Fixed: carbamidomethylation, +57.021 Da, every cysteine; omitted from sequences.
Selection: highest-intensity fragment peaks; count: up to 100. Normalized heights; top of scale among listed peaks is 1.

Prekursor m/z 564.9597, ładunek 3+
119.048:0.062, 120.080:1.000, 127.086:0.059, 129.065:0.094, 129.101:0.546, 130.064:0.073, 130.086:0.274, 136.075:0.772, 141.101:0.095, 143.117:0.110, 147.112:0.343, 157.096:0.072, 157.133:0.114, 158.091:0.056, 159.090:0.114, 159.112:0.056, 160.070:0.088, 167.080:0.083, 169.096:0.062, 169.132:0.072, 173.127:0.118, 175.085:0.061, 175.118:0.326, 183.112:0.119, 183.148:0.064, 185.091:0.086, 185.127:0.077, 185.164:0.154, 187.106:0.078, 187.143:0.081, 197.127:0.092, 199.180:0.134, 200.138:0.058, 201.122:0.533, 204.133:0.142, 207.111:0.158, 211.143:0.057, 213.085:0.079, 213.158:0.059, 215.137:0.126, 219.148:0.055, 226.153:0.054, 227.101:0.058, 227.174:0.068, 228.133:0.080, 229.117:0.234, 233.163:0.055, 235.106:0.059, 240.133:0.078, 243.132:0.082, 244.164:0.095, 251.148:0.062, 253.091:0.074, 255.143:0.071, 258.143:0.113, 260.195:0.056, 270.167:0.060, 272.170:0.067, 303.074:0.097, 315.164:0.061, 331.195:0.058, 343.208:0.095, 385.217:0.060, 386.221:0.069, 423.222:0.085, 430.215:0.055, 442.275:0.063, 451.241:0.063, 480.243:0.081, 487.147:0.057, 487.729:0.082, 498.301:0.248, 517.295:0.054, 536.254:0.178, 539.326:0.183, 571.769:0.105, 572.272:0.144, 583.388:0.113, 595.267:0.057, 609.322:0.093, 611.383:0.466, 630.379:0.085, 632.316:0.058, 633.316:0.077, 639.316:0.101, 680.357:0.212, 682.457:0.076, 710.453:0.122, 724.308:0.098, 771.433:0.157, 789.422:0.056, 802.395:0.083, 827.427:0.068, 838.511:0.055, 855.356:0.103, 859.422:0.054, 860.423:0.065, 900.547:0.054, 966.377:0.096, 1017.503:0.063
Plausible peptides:
1. RVELLVQMEDFEGK	confident
Mods: none; Mass error: +1.2 ppm; Matched intensity: 32%; Cleavages seen: 10 of 13; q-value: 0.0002; Neutral mass: 1691.857 Da; Residues whose order the peaks leave open: R1-E3, F11-E12
Ions assigned:
120.080	b2-NH3++
129.101	y1-H2O
130.086	y1-NH3
147.112	y1
187.106	y2-NH3
204.133	y2
315.164	y3-H2O
385.217	b3
480.243	y4
498.301	b4
583.388	a5
595.267	y5
611.383	b5
682.457	a6
710.453	b6
724.308	y6
838.511	b7
855.356	y7
966.377	y8-NH3

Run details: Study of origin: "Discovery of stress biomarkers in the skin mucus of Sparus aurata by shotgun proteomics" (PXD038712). The sample under study is from Sparus aurata. Sample details: material: skin mucus; treatment: hypoxia. For digestion, trypsin was used. Instrument used: Q Exactive.